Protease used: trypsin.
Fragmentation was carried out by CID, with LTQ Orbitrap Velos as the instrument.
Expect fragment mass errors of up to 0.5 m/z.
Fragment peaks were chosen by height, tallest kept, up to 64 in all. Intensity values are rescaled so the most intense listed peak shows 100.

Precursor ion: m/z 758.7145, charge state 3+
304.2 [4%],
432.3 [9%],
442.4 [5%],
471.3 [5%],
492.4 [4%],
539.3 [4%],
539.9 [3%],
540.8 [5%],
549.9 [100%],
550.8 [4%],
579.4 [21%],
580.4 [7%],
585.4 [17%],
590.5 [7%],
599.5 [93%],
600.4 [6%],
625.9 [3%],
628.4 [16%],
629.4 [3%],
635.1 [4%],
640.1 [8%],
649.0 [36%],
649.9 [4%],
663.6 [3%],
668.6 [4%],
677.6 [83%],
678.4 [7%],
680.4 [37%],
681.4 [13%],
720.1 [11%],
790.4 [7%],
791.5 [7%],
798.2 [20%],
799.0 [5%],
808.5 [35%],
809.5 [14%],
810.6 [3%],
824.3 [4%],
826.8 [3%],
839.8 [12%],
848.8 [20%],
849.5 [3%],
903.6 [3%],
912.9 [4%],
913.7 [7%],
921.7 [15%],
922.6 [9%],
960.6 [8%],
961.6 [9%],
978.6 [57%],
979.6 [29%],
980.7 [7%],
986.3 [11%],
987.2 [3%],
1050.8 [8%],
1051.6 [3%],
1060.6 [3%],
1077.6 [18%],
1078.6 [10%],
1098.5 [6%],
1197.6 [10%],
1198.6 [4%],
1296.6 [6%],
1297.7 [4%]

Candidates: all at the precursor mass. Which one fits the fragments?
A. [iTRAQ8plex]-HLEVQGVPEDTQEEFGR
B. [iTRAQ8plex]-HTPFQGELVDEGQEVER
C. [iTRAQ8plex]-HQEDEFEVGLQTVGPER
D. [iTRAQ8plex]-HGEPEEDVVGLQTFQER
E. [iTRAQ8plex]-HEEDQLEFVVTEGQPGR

Which one? D, [iTRAQ8plex]-HGEPEEDVVGLQTFQER. Ion matches (b and y): 2 for A, 9 for B, 5 for C, 24 for D and 3 for E.

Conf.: near certain
Explained peaks:
304.2 y2
432.3 y3
442.4 b1
471.3 a2
492.4 b6²⁺
539.3 y9²⁺
549.9 b7²⁺
579.4 y4
580.4 y4 iso1
599.5 b8²⁺
628.4 b3
629.4 b3 iso1
649.0 b9²⁺
677.6 b10²⁺
680.4 y5
681.4 y5 iso1
790.4 y6-H2O
798.2 b12²⁺
808.5 y6
809.5 y6 iso1
839.8 b13-H2O²⁺
848.8 b13²⁺
903.6 y7-H2O
921.7 y7 or b14²⁺
960.6 y8-H2O
961.6 y8-NH3
978.6 y8
979.6 y8 iso1
986.3 b15²⁺
1050.8 b16²⁺
1060.6 y9-NH3
1077.6 y9
1078.6 y9 iso1
1098.5 b7
1197.6 b8
1198.6 b8 iso1
1296.6 b9
1297.7 b9 iso1